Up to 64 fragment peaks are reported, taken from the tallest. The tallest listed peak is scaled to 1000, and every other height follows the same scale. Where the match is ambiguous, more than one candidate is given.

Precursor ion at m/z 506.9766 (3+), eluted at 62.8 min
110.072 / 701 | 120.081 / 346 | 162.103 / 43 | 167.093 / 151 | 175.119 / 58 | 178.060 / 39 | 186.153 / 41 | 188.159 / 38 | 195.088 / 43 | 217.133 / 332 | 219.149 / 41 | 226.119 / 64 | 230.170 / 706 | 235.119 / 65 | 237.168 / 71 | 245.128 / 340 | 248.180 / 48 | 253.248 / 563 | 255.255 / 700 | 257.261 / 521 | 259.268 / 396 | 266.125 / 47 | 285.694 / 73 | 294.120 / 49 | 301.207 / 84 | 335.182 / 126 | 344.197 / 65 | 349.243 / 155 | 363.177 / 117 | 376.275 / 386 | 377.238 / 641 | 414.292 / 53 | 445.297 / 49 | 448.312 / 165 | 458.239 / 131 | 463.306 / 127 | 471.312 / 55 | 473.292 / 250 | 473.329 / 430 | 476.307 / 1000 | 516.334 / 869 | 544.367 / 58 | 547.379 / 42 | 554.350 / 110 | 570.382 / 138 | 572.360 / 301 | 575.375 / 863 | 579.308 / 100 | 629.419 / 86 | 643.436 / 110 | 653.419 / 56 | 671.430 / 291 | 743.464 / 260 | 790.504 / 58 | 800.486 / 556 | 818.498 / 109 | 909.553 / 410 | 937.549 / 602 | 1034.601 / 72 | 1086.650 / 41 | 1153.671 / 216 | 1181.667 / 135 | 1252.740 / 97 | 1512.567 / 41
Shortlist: {"(tmt)-AIGTVFMPPK(tmt)": "near certain, 99%"}
Modified residues: a TMT 6/10/11-plex tag on the N-terminus and a TMT 6/10/11-plex tag on K10; Elemental formula: C66[13C]8H121N13[15N]2O16S; Calculated mass: 1517.9046 Da; Error: +2.2 ppm; Share of listed intensity explained: 27%; Precursor neutral mass: 1517.908 Da; Order not shown by the fragments: none
Annotation: y1 376.28, y2 473.33, y2^2+ 237.17, y3 570.38, y3^2+ 285.69, b1 301.21, b2 414.29, b3 471.31, b4 572.36, b5 671.43, b6 818.50, b4-H2O 554.35, b5-H2O 653.42, b6-H2O 800.49, a4 544.37, a5 643.44, a6 790.50, imm F 120.08, cleaved tag 230.17

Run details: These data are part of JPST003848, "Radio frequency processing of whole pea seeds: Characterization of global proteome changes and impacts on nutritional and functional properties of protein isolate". Source organism: Lathyrus oleraceus subsp. oleraceus. Sample details: material: seed protein isolate. Protease for the digest: trypsin. The instrument in this experiment was Q Exactive.